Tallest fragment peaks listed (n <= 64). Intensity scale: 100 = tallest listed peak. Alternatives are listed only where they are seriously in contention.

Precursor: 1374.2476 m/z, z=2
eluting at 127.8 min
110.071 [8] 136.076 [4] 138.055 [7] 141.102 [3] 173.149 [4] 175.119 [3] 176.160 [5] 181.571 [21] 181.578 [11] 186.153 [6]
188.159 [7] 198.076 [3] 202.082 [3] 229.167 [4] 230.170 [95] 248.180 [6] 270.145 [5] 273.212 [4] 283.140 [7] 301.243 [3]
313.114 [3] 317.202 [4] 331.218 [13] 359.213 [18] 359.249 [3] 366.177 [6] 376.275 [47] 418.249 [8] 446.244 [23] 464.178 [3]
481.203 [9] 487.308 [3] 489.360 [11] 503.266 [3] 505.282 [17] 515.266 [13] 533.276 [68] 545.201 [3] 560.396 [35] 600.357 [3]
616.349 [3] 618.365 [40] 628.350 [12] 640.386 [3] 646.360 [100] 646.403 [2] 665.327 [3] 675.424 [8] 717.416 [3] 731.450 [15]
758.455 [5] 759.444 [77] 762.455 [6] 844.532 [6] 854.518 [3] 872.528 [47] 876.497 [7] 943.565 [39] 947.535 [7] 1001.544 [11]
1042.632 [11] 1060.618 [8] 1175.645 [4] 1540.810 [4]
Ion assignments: y1 +K(+229.16) at 376.275, y2 +L at 489.360, y3 +A at 560.396, y4 +D at 675.424, y5 +S at 762.455, y6 +N at 876.497, y7 +A at 947.535, y8 +L at 1060.618, y9 +D at 1175.645, b1 +(+229.16)-E at 359.213, b2 +S at 446.244, b3 +S at 533.276, b4 +L at 646.360, b5 +I at 759.444, b6 +L at 872.528, b7 +A at 943.565, b8 +V at 1042.632, y1-NH3 at 359.249, y13-CH4SO at 1540.810, b3-H2O at 515.266, b4-H2O at 628.350, b6-H2O at 854.518, a1 at 331.218, a2 at 418.249, a3 at 505.282, a4 at 618.365, a5 at 731.450, a6 at 844.532, int. NS at 202.082, int. TPA at 270.145, int. PAN at 283.140, int. PANM(+15.99)D at 545.201, intact tag at 230.170
Possible sequences:
- (+229.16)-ESSLILAVTPANM(+15.99)DLANSDALK(+229.16)	0.99
Mods: a TMT 6/10/11-plex tag on the N-terminus, oxidation on M13 and a TMT 6/10/11-plex tag on K22
Chemical formula: C113[13C]8H205N27[15N]2O40S
Calculated monoisotopic mass: 2746.4828 Da
Error: -0.8 ppm
Backbone bonds with an ion: 17 of 21
Source protein: Dynamin-2 (Dnm2, P39054)
Species: Mus musculus
Stretches of unproven order: T9-M13

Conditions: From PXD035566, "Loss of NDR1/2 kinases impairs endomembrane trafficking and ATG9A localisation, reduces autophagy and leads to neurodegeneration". The sample material stems from Mus musculus. Proteolysis: trypsin. Instrument: Orbitrap Eclipse, HCD.